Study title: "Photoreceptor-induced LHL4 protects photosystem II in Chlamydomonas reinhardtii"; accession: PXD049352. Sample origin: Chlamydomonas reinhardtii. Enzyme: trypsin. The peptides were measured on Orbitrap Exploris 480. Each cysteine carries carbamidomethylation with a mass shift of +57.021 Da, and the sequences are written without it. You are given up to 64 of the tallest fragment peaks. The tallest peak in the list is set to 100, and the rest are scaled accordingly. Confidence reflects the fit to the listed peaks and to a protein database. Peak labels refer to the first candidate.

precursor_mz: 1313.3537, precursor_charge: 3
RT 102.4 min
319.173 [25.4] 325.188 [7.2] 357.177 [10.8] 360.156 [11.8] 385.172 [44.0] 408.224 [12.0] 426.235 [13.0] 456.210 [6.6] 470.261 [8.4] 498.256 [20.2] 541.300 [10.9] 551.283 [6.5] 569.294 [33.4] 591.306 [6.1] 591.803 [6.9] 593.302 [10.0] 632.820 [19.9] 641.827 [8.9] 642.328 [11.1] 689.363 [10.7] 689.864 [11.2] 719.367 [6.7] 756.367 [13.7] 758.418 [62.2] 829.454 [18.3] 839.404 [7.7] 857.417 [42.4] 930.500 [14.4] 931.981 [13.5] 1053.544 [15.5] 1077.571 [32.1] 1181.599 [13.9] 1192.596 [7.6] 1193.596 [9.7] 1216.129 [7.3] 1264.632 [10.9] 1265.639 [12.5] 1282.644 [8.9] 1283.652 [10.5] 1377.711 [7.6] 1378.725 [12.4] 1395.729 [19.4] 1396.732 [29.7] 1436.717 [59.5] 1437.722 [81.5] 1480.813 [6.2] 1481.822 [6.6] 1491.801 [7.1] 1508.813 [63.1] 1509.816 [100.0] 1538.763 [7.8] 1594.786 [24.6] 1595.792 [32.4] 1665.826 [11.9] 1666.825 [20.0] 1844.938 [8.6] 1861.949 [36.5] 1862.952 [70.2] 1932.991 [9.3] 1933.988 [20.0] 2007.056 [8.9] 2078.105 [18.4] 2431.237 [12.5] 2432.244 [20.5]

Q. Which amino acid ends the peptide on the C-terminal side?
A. Residue: arginine (R).

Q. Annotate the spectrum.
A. 1509.816 (b15 M+1), 1437.722 (y13 M+1), 1862.952 (y18 M+1), 1508.813 (b15), 758.418 (y7), 1436.717 (y13), 385.172 (int PTGE), 857.417 (b8), 1861.949 (y18), 569.294 (int PTGEIA), 1595.792 (y15 M+1), 1077.571 (y10), 1396.732 (b14 M+1), 319.173 (y3), 1594.786 (y15), 498.256 (int PTGEI), 1666.825 (y16 M+1), 1933.988 (y19 M+1), 632.820 (b13-H2O++), 1395.729 (b14), 829.454 (y8), 1053.544 (b10), 930.500 (y9), 1181.599 (b12), 756.367 (b7), 426.235 (int PVGAT), 1265.639 (b13-H2O M+1), 1378.725 (b14-H2O M+1), 1665.826 (y16), 360.156 (int PFD), 689.864 (b14-H2O++ M+1), 642.328 (b13++ M+1), 1264.632 (b13-H2O), 689.363 (b14-H2O++), 1283.652 (b13 M+1), 593.302 (b6), 1193.596 (y11 M+1), 1932.991 (y19), 1282.644 (b13), 641.827 (b13++), 839.404 (b8-H2O), 1192.596 (y11), 1377.711 (b14-H2O), 325.188 (int PVGA), 591.803 (b12++ M+1), 1481.822 (a15 M+1), 1480.813 (a15), 591.306 (b12++)

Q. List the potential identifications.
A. LVGADHYTPVGATLIPTGEIAPVAGTPFDFTAPQTIGSR [99%]

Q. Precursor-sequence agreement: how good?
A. Calc. m/z 1313.3493, error +3.3 ppm.

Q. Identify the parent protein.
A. Aldose 1-epimerase (CHLRE_06g262050v5, A8HXA9), residues 224 to 262.

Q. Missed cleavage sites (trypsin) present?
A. Zero.